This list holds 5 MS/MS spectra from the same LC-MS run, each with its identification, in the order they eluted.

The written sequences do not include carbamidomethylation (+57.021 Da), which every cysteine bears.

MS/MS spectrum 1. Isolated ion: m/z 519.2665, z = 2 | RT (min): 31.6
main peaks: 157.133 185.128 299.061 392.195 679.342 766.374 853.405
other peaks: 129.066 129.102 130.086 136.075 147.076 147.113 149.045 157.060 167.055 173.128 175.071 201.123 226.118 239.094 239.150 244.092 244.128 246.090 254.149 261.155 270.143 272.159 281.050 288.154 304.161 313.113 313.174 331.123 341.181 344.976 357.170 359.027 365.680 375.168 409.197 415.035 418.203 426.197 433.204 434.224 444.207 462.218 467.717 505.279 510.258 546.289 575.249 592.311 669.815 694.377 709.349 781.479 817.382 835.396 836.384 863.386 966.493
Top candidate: ALSSSSIMNK (prob. 99%)
PTMs: none; Calculated monoisotopic mass: 1036.5223 Da; Share of listed intensity explained: 72%; Bond coverage: 9 of 9; Measured neutral mass: 1036.518 Da; Order taken from the database: none
Labelled peaks:
129.10,y1-18
130.09,y1-17
147.08,internal SS-28
147.11,y1
157.06,internal SS-18
157.13,a2
173.13,internal LS-28
175.07,internal SS
185.13,b2
201.12,internal LS
244.13,y2-17
246.09,internal MN
254.15,b3-18
261.16,y2
270.14,internal LSS-18
272.16,b3
288.15,internal LSS
341.18,b4-18
375.17,y3-17
392.20,y3
418.20,y8-18^2+
505.28,y4
510.26,parent-18^2+
592.31,y5
679.34,y6
766.37,y7
835.40,y8-18
836.38,y8-17
853.41,y8
966.49,y9

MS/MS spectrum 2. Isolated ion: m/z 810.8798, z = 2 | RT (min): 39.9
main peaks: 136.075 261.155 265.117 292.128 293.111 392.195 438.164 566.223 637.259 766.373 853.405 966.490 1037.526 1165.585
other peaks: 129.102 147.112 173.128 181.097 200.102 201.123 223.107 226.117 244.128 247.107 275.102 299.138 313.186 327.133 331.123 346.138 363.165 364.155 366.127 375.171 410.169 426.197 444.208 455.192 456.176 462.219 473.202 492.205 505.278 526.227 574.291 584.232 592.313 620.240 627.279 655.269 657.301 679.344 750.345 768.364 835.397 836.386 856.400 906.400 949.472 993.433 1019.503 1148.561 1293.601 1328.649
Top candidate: Q[+0.9840]YYQALSSSSIMNK (prob. 99%)
PTMs: deamidation on Q1; Calculated monoisotopic mass: 1619.7501 Da; Share of listed intensity explained: 87%; Bond coverage: 12 of 13; Measured neutral mass: 1619.745 Da; Order taken from the database: Q1-Y2
Labelled peaks:
129.10,y1-18
136.08,imm Y
147.11,y1
173.13,internal LS-28
200.10,internal QA
201.12,internal LS
244.13,y2-17
261.16,y2
265.12,a2
275.10,b2-18
292.13,internal YQ
293.11,b2
299.14,internal YY-28
313.19,internal QAL
327.13,internal YY
363.17,internal YQA
375.17,y3-17
392.20,y3
438.16,b3-18
455.19,internal YYQ
456.18,b3
505.28,y4
526.23,internal YYQA
566.22,b4-18
584.23,b4
592.31,y5
627.28,a5
637.26,b5-18
655.27,b5
679.34,y6
750.35,b6-18
766.37,y7
835.40,y8-18
836.39,y8-17
853.41,y8
949.47,y9-17
966.49,y9
1037.53,y10
1148.56,y11-17
1165.59,y11
1328.65,y12

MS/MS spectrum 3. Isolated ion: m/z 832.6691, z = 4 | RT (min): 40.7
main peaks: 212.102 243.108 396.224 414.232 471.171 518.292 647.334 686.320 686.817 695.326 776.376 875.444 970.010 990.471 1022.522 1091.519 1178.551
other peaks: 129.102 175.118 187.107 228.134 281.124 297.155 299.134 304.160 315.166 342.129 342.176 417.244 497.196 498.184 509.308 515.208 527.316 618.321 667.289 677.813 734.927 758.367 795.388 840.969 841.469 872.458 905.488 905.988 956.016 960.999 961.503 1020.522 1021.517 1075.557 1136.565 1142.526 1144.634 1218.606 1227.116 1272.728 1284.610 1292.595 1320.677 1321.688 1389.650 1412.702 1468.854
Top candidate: LNSVIKPTQYKPVPDEEPNSTDVEETLER (prob. 99%)
PTMs: none; Calculated monoisotopic mass: 3326.6518 Da; Share of listed intensity explained: 82%; Bond coverage: 21 of 28; Measured neutral mass: 3326.647 Da; Order taken from the database: L1-N2, K6-Y10, P12-V13, P14-D15
Labelled peaks:
175.12,y1
187.11,internal SV
212.10,internal PN
228.13,b2
281.12,internal PNS-18
297.16,b3-18
299.13,internal PNS
304.16,y2
315.17,b3
342.13,internal PDE
396.22,b4-18
414.23,b4
417.24,y3
471.17,internal PDEE
509.31,b5-18
515.21,internal PNSTD
518.29,y4
527.32,b5
618.32,internal PTQYK
647.33,y5
667.29,internal PVPDEE
686.32,y12-18^2+
686.82,y12-17^2+
695.33,y12^2+
734.93,b13^2+
758.37,y6-18
776.38,y6
840.97,b15^2+
841.47,b15^2+ isotope
875.44,y7
905.49,b16^2+
905.99,b16^2+ isotope
961.00,b17-18^2+
961.50,b17-17^2+
970.01,b17^2+
990.47,y8
1075.56,b19^2+
1091.52,y9
1144.63,b10
1178.55,y10
1218.61,b22-17^2+
1227.12,b22^2+
1272.73,b11
1292.60,y11
1389.65,y12
1468.85,b13

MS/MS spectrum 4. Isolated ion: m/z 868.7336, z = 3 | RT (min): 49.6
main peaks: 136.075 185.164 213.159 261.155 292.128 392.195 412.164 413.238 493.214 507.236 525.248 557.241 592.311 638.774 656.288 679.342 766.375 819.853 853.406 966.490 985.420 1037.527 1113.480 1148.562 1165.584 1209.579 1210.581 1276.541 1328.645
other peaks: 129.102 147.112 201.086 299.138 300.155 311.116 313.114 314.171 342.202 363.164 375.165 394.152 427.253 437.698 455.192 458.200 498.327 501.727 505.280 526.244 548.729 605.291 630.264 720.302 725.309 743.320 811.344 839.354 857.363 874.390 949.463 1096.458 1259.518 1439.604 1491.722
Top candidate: [+42.0106]-MHTLMSNQQYYQALSSSSIMNK (prob. 99%)
PTMs: acetylation on the N-terminus; Calculated monoisotopic mass: 2603.1818 Da; Share of listed intensity explained: 77%; Bond coverage: 20 of 21; Measured neutral mass: 2603.179 Da; Order taken from the database: M1-H2
Labelled peaks:
129.10,y1-18
136.08,imm Y
147.11,y1
261.16,y2
292.13,internal QY
311.12,b2
363.16,internal YQA
375.17,y3-17
392.20,y3
394.15,b3-18
412.16,b3
455.19,internal QYY
458.20,internal SNQQ
493.21,b8^2+
505.28,y4
507.24,b4-18
525.25,b4
548.73,b9-17^2+
557.24,b9^2+
592.31,y5
630.26,b10-17^2+
638.77,b10^2+
656.29,b5
679.34,y6
720.30,b11^2+
725.31,b6-18
743.32,b6
766.38,y7
811.34,b13-17^2+
819.85,b13^2+
839.35,b7-18
853.41,y8
857.36,b7
949.46,y9-17
966.49,y9
985.42,b8
1037.53,y10
1096.46,b9-17
1113.48,b9
1148.56,y11-17
1165.58,y11
1259.52,b10-17
1276.54,b10
1328.65,y12
1439.60,b11
1491.72,y13

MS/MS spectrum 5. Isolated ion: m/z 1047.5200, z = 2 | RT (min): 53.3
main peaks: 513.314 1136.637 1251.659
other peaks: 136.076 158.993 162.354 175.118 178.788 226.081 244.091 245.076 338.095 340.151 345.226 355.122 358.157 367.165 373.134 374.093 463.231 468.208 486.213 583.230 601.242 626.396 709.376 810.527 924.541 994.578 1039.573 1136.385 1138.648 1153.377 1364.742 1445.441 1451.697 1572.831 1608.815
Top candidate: ENELDELDPDNALLPAGLR (prob. 99%)
PTMs: none; Calculated monoisotopic mass: 2093.0277 Da; Share of listed intensity explained: 85%; Bond coverage: 13 of 18; Measured neutral mass: 2093.025 Da; Order taken from the database: E1-N2, D10-N11, A12-L13, P15-A16, G17-L18
Labelled peaks:
175.12,y1
226.08,b2-18
244.09,b2
245.08,internal DE
340.15,internal ELD-18
345.23,y3
355.12,b3-18
358.16,internal ELD
373.13,b3
468.21,b4-18
486.21,b4
513.31,y5
583.23,b5-18
601.24,b5
626.40,y6
810.53,y8
1039.57,y10
1136.64,y11
1251.66,y12
1364.74,y13
1608.82,y15

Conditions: Taxonomy: Homo sapiens. Fragmentation technique: HCD.